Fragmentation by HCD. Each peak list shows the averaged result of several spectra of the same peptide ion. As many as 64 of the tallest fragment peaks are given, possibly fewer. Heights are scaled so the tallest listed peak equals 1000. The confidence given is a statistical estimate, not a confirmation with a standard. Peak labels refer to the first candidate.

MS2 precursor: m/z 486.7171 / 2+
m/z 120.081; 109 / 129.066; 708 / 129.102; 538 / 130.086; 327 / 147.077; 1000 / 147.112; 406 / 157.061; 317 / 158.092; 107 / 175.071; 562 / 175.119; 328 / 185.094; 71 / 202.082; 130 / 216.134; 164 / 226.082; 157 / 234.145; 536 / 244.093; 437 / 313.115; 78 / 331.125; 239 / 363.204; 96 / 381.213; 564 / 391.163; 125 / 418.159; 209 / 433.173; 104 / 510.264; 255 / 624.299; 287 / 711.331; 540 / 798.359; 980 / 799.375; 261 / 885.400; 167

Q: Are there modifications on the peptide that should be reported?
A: No.

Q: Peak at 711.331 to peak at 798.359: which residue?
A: The distance between the peaks is 87.028, which fits the residue mass of serine (S), 87.032.

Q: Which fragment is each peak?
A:
120.081  imm F
129.102  y1-H2O+
130.086  y1-NH3+
147.077  a2+
147.112  y1+
157.061  b2-H2O+
175.071  b2+
202.082  int(SN)
216.134  y2-H2O+
234.145  y2+
244.093  b3-H2O+
331.125  b4-H2O+
363.204  y3-H2O+
381.213  y3+
391.163  int(NEF)
418.159  int(SSNE)
624.299  y5+
711.331  y6+
798.359  y7+
799.375  y7+ 13C
885.400  y8+

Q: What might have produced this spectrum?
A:
  SSSSNEFSK - 0.99

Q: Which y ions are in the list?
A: y1, y2, y3, y5, y6, y7 and y8.

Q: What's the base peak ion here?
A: The peak at m/z 147.077 belongs to a2+, i.e. the first 2 residues (SS), charge 1+, minus CO.